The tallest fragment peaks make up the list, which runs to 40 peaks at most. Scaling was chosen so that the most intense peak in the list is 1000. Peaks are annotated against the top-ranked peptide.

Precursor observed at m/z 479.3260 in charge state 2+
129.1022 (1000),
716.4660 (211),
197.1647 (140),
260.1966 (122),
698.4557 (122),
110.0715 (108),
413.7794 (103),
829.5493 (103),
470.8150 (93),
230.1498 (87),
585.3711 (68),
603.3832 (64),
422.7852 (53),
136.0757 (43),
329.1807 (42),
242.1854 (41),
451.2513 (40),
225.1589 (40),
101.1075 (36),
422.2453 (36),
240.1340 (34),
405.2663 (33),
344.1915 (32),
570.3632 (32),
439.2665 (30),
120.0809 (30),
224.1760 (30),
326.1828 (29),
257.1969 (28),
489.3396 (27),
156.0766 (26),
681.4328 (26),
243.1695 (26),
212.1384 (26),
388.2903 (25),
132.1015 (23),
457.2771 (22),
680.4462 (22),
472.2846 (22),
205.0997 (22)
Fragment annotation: 132.1015: y1; 260.1966: y2; 388.2903: y3; 489.3396: y4; 603.3832: y5; 716.4660: y6; 829.5493: y7; 242.1854: b2; 570.3632: b5; 698.4557: b6; 413.7794: b7^2+; 243.1695: y2-NH3; 585.3711: y5-H2O; 224.1760: b2-H2O; 225.1589: b2-NH3; 680.4462: b6-H2O; 681.4328: b6-NH3; 405.2663: b7-NH3^2+; 101.1075: a1; 470.8150: p-NH3^2+; 212.1384: internal TK-H2O; 230.1498: internal TK; 257.1969: internal KK; 326.1828: internal NTK-H2O; 329.1807: internal INT; 344.1915: internal NTK; 457.2771: internal INTK; 472.2846: internal NTKK
ID: KIINTKKL, almost certain, 99%
Mods: none | Formula: C44H84N12O11 | Error: -0.8 ppm | Matched intensity: 50% | Backbone bonds with an ion: 7 of 7 | Termini: one end was not made by the enzyme

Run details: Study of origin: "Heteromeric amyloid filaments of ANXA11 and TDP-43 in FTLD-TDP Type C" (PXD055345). This sample is of Homo sapiens origin. The sample: material: prefrontal cortex, sarkosyl-insoluble filament extract; clinical group: FTLD-TDP type C; extract: sarkosyl-insoluble, chymotrypsin digest; fraction: 3. Protease: chymotrypsin. Acquired on Q Exactive Plus with HCD.